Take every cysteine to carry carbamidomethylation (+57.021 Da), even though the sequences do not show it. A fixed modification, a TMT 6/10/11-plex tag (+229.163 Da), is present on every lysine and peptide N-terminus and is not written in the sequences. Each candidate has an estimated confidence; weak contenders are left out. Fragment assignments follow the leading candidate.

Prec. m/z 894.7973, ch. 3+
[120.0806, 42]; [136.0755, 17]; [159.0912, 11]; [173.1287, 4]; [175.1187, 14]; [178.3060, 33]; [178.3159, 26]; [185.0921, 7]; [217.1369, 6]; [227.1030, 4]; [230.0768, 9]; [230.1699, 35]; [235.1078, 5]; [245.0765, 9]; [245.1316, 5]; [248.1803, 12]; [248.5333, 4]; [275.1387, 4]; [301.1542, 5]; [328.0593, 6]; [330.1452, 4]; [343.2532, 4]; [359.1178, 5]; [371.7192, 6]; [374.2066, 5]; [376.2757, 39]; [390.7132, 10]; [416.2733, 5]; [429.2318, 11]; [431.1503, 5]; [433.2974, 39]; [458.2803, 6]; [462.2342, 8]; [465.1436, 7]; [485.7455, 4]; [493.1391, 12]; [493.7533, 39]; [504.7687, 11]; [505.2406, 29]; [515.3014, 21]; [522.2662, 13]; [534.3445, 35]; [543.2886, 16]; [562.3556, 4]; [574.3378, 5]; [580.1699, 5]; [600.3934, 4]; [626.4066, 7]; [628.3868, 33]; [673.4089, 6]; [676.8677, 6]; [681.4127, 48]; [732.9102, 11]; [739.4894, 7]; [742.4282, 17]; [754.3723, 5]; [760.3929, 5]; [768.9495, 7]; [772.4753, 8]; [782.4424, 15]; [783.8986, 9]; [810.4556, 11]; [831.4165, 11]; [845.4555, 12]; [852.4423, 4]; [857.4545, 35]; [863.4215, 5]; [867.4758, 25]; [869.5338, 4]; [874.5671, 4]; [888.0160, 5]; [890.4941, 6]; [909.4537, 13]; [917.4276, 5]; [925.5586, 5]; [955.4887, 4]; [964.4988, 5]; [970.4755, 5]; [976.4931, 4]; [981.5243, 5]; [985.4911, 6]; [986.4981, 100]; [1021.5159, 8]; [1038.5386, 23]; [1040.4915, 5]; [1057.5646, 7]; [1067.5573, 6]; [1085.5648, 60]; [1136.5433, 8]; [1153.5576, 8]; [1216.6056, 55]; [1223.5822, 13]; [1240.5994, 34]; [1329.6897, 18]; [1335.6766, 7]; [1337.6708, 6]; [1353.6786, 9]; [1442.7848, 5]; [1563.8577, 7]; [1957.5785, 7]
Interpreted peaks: 376.2757 -> y_1+; 433.2974 -> y_2+; 534.3445 -> y_3+; 681.4127 -> y_4+; 810.4556 -> y_5+; 867.4758 -> y_6+; 981.5243 -> y_7+; 1038.5386 -> y_8+; 1153.5576 -> y_9+; 1240.5994 -> y_10+; 1353.6786 -> y_11+; 458.2803 -> b_2+; 515.3014 -> b_3+; 628.3868 -> b_4+; 742.4282 -> b_5+; 857.4545 -> b_6+; 986.4981 -> b_7+; 1085.5648 -> b_8+; 1216.6056 -> b_9+; 1329.6897 -> b_10+; 1442.7848 -> b_11+; 416.2733 -> y_2-NH3+; 964.4988 -> y_7-NH3+; 1021.5159 -> y_8-NH3+; 1136.5433 -> y_9-NH3+; 1223.5822 -> y_10-NH3+; 1335.6766 -> y_11-H2O+; 1067.5573 -> b_8-H2O+; 600.3934 -> a_4+; 1057.5646 -> a_8+; 217.1369 -> int ML-CO; 230.0768 -> int ND; 245.0765 -> int DE; 245.1316 -> int ML; 359.1178 -> int NDE; 429.2318 -> int LLSD; 120.0806 -> immonium F; 230.1699 -> intact tag
Possible sequences: {"DLGINDEVMLLSDGNGEFTGK": "almost certain"}
Mods: only the fixed ones; Monoisotopic mass: 2681.3624 Da; Bond coverage: 19 of 20; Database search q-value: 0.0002; Source protein: Peroxiredoxin-2E, chloroplastic (PRXIIE, Q949U7); Location: 161-181; Neutral mass: 2681.370 Da

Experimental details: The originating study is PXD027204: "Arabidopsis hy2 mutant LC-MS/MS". Taxonomy: Arabidopsis thaliana. Conditions of this sample: strain: Col-4; material: seedlings; genotype: wild type; medium: half-strength Murashige and Skoog, 1% sucrose, agar; fraction: 5. The digesting enzyme was trypsin. Data were collected with HCD fragmentation on Orbitrap Fusion Lumos.